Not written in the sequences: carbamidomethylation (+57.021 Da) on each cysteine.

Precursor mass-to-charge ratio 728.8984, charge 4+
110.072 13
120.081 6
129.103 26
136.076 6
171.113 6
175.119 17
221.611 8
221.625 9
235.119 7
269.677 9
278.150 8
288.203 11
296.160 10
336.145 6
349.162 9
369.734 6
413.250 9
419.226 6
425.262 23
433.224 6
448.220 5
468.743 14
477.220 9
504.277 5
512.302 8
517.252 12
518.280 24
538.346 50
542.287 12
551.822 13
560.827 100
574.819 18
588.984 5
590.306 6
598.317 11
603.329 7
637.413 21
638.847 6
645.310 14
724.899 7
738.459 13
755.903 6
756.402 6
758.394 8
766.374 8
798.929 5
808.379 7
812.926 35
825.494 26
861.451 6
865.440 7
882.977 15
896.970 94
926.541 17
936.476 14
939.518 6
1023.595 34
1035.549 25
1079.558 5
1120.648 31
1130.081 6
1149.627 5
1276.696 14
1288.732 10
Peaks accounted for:
175.119	y1 +R
288.203	y2 +I
425.262	y3 +H
538.346	y4 +I
269.677	y4++
637.413	y5 +V
738.459	y6 +T
369.734	y6++
825.494	y7 +S
413.250	y7++
926.541	y8 +T
1023.595	y9 +P
512.302	y9++
1120.648	y10 +P
560.827	y10++
1288.732	y12 +PA
882.977	y17++
588.984	y17+++
939.518	y18++ +L
766.374	b6
865.440	b7 +V
433.224	b7++
936.476	b8 +A
468.743	b8++
1035.549	b9 +V
518.280	b9++
574.819	b10++ +L
603.329	b11++ +G
1276.696	b12 +A
638.847	b12++
755.903	b14++ +PH
504.277	b14+++
812.926	b15++ +N
542.287	b15+++
861.451	b16++ +P
896.970	b17++ +A
598.317	b17+++
551.822	y10-H2O++
1079.558	b21-NH3++
1130.081	b22-NH3++
171.113	internal VA
235.119	internal PH
278.150	internal PPT-H2O
296.160	internal PPT
349.162	internal PHN
517.252	internal PHNPA
110.072	H immonium
756.402	b14++ isotope
Candidate: LKEEHEVAVLGAPHNPAPPTSTVIHIR - 98%
Calculated monoisotopic mass: 2911.5668 Da | Share of listed intensity explained: 86% | Bond coverage: 20 of 26 | Source protein: Interferon-induced transmembrane protein 3 (IFITM3, Q01628)

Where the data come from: The sample was taken from Homo sapiens. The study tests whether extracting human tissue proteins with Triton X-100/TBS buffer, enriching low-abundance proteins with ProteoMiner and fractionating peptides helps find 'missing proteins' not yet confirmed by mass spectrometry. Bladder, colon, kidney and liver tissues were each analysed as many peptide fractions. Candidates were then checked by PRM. Experimental condition: material: kidney tissue; method: LC-MS/MS, Q Exactive HF. The technique used to fragment the peptides was HCD.